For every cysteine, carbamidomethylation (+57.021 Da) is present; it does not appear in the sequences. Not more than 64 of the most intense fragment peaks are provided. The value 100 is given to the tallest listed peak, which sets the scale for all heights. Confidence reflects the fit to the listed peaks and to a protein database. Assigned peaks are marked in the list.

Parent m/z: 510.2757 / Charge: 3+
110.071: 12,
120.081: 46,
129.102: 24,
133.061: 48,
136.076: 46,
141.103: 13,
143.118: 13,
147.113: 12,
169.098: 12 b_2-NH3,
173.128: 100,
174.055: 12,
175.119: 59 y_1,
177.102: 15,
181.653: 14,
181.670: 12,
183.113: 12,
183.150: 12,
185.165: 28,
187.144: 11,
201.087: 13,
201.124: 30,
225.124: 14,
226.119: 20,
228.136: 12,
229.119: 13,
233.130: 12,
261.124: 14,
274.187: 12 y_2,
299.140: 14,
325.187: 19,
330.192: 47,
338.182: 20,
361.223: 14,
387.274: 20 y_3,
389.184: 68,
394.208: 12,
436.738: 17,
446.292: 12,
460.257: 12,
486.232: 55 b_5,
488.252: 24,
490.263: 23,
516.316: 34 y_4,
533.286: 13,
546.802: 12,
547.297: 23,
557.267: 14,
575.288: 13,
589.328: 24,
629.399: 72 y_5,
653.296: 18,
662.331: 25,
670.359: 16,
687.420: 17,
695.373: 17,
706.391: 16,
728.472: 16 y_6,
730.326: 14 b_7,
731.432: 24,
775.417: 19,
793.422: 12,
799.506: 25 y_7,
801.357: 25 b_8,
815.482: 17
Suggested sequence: KGDNAPM(ox)AVIELVR, very high
Chemical formula: C65H113N19O21S | Theoretical neutral mass: 1527.8079 Da | Mass error: -1.7 ppm | Backbone bonds with an ion: 8 of 13 | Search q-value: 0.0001 | Source protein: Large ribosomal subunit protein bL17 (rplQ, P9WHD3) | Position in protein: 104-117 | Taxon: Mycobacterium tuberculosis | Measured neutral mass: 1527.805 Da

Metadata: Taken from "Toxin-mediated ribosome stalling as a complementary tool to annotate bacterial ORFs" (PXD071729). Sample source (organism): Mycobacterium tuberculosis H37Rv. Proteolytic enzyme: trypsin. Acquisition was done on Orbitrap Eclipse.